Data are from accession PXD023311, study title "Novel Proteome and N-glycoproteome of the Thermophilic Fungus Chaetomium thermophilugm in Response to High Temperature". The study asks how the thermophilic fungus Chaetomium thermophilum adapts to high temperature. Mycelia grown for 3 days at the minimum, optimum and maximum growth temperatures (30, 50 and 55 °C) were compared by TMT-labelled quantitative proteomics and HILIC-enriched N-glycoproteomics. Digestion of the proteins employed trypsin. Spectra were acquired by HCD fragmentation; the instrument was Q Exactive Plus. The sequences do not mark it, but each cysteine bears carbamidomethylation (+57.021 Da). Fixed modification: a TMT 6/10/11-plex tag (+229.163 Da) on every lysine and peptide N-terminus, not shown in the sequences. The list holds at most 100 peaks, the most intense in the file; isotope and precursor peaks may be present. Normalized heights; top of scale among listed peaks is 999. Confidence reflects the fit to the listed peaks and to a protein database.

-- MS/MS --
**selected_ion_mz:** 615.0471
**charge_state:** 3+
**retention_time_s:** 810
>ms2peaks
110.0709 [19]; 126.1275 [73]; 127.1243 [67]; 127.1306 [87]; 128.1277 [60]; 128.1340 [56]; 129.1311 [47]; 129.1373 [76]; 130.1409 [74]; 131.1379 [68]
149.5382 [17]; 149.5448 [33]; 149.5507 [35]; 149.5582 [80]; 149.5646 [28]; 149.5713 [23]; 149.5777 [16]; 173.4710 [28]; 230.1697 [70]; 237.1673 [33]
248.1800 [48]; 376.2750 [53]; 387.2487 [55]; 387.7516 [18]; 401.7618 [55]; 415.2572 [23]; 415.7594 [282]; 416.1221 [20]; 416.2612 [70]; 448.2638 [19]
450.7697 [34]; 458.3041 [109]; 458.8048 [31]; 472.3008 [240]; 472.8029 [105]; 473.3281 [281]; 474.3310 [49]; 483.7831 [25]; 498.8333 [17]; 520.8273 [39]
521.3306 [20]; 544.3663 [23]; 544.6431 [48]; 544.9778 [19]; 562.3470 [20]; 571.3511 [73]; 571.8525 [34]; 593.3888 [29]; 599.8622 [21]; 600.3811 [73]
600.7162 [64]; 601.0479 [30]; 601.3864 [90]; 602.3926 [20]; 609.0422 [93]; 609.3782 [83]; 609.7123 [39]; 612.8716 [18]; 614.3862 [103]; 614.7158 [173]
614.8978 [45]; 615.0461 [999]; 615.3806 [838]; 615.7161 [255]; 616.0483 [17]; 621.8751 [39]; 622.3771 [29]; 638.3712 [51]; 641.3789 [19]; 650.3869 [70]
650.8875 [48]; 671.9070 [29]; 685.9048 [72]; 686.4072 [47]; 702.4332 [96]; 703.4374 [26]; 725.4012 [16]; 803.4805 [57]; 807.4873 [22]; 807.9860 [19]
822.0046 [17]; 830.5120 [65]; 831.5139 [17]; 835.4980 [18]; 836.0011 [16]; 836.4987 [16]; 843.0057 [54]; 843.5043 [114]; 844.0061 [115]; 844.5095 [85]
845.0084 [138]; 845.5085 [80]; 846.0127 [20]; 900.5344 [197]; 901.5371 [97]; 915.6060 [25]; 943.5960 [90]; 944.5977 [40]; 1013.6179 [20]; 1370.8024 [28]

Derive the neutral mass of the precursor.
1842.119 Da, i.e. (m/z − 1.00728) × 3.

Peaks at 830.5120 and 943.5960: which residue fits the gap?
The residue mass of leucine or isoleucine (L/I) is 113.0841, which matches the gap of 113.0840.

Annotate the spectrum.
376.2750 y1 +K, 473.3281 y2 +P, 237.1673 y2 2+, 544.3663 y3 +A, 601.3864 y4 +G, 702.4332 y5 +T, 803.4805 y6 +T, 900.5344 y7 +P, 450.7697 y7 2+, 1013.6179 y8 +L, 830.5120 b3 +KNE, 415.7594 b3 2+, 943.5960 b4 +L, 472.3008 b4 2+, 520.8273 b5 2+ +P, 571.3511 b6 2+ +T, 621.8751 b7 2+ +T, 650.3869 b8 2+ +G, 1370.8024 b9 +A, 685.9048 b9 2+, 562.3470 b6-H2O 2+, 612.8716 b7-H2O 2+, 641.3789 b8-H2O 2+, 915.6060 a4, 609.0422 prec-H2O 3+, 615.0461 prec 3+, 230.1697 cleaved tag, 126.1275 reporter ion, 127.1243 reporter ion, 127.1306 reporter ion, 128.1277 reporter ion, 128.1340 reporter ion, 129.1311 reporter ion, 129.1373 reporter ion, 130.1409 reporter ion, 131.1379 reporter ion, 416.2612 b3 2+ isotope, 472.8029 b4 2+ isotope, 474.3310 y2 isotope, 521.3306 b5 2+ isotope, 571.8525 b6 2+ isotope, 602.3926 y4 isotope, 609.3782 prec-H2O 3+ isotope, 609.7123 prec-H2O 3+ 2nd isotope, 615.3806 prec 3+ isotope, 615.7161 prec 3+ 2nd isotope, 616.0483 prec 3+ 3rd isotope, 622.3771 b7 2+ isotope, 650.8875 b8 2+ isotope, 686.4072 b9 2+ isotope, 703.4374 y5 isotope, 831.5139 b3 isotope, 901.5371 y7 isotope, 944.5977 b4 isotope

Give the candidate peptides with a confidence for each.
KNELPTTGAPK
ID confidence: near certain, 99%

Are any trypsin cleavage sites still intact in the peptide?
1 missed: after K1.

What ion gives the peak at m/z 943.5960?
That peak, m/z 943.5960, is b4: the first 4 residues (KNEL), charge 1+.

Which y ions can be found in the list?
y1, y2, y3, y4, y5, y6, y7 and y8.

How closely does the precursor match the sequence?
Theoretical m/z 615.0467; mass error +0.6 ppm.